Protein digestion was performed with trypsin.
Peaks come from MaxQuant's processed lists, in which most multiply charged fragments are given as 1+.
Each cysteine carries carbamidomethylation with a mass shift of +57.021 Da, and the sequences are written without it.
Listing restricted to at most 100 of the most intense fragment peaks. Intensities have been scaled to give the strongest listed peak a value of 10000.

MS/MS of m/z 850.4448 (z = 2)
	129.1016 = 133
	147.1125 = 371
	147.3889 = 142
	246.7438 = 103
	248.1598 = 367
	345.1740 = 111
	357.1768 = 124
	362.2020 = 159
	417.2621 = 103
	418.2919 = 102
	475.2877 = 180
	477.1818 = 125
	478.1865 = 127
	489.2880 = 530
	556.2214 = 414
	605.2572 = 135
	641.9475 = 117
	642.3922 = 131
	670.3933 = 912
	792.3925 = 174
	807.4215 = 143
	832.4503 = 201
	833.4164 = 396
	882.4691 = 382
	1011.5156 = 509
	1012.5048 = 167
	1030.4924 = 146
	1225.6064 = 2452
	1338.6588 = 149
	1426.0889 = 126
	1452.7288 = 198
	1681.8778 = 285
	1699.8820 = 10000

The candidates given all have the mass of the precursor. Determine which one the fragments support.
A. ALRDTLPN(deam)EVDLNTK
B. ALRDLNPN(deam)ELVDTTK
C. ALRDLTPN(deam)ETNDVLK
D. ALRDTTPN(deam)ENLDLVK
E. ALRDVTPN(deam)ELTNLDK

A, namely ALRDTLPN(deam)EVDLNTK. The counts of b and y ions that match are 10 for A, 3 for B, 5 for C, 1 for D and 2 for E.

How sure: secure, 98%
Explained peaks: prec at 1699.8820, b11 at 1225.6064, b6 at 670.3933, b9 at 1011.5156, int(PN(deam)EVD) at 556.2214, b8 at 882.4691, y1 at 147.1125, y2 at 248.1598, b13 at 1452.7288, y4 at 475.2877, y9-H2O at 1012.5048, y3 at 362.2020, y9 at 1030.4924, y1-H2O at 129.1016, a6 at 642.3922, y3-NH3 at 345.1740